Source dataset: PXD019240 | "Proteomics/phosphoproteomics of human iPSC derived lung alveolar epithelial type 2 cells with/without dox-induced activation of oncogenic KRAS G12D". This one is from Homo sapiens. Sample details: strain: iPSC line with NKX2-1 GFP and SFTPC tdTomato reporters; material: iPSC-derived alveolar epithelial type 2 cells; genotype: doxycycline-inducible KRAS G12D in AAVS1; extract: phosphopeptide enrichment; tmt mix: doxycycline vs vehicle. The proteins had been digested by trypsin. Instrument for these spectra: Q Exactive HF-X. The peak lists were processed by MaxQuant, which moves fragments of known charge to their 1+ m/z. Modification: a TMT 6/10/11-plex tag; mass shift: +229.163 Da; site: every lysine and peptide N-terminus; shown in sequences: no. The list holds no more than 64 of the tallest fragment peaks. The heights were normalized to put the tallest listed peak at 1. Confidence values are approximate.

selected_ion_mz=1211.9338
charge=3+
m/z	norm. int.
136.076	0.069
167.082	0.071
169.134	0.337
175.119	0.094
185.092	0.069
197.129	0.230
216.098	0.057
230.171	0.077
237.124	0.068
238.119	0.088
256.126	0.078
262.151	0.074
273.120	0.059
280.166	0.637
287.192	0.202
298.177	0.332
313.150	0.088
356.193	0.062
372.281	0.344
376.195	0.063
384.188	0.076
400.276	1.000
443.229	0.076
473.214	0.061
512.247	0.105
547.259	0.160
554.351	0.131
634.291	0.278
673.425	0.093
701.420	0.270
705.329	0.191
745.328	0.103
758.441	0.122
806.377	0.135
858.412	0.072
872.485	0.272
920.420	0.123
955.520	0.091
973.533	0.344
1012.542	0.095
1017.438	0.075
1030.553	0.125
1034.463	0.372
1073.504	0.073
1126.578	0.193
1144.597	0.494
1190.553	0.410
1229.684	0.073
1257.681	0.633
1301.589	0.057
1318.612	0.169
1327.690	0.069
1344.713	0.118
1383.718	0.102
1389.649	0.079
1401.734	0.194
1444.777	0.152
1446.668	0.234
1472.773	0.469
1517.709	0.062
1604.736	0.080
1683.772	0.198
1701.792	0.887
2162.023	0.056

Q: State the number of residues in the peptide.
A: Its length is 36 residues.

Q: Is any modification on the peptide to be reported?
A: No, nothing to report.

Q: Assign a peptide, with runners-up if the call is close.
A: GIPGFGNTGNISGAPVTYPSAGAQGVNNTASGNNSR [0.99]

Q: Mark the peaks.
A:
b2	400.276
y18	1701.792
int PVT-H2O	280.166
b11	1257.681
b10	1144.597
b14	1472.773
y12	1190.553
y10	1034.463
b8	973.533
a2	372.281
int PV-CO	169.134
int PVT	298.177
y6	634.291
b7	872.485
b5	701.420
y15	1446.668
int PV	197.129
b1	287.192
y18-H2O	1683.772
b13	1401.734
b10-H2O	1126.578
y7	705.329
y13	1318.612
y5	547.259
a14	1444.777
y8	806.377
b4	554.351
b9	1030.553
y9	920.420
b6	758.441
b12	1344.713
int PSAGAQ	512.247
b13-H2O	1383.718
b9-H2O	1012.542
y1	175.119
a5	673.425
b8-H2O	955.520
int SGAP	313.150
y17	1604.736
y14	1389.649
intact tag	230.171
int PSAGA	384.188
y10-NH3	1017.438
y2	262.151
a11	1229.684
int PS-H2O	167.082
immonium Y	136.076
b12-NH3	1327.690
int PS	185.092
y3	376.195
int AQGV	356.193
y16	1517.709
y4-NH3	473.214
int GNT	273.120
y13-NH3	1301.589
int NT	216.098
y22	2162.023

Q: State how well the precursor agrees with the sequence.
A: The m/z should be 1211.9330 in theory, so the error is +0.7 ppm.

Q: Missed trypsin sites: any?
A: Zero missed sites.

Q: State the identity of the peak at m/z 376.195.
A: Identity of m/z 376.195: y3 - the last 3 residues (NSR), charge 1+.

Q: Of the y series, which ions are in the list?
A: y1, y2, y3, y5, y6, y7, y8, y9, y10, y12, y13, y14, y15, y16, y17, y18 and y22.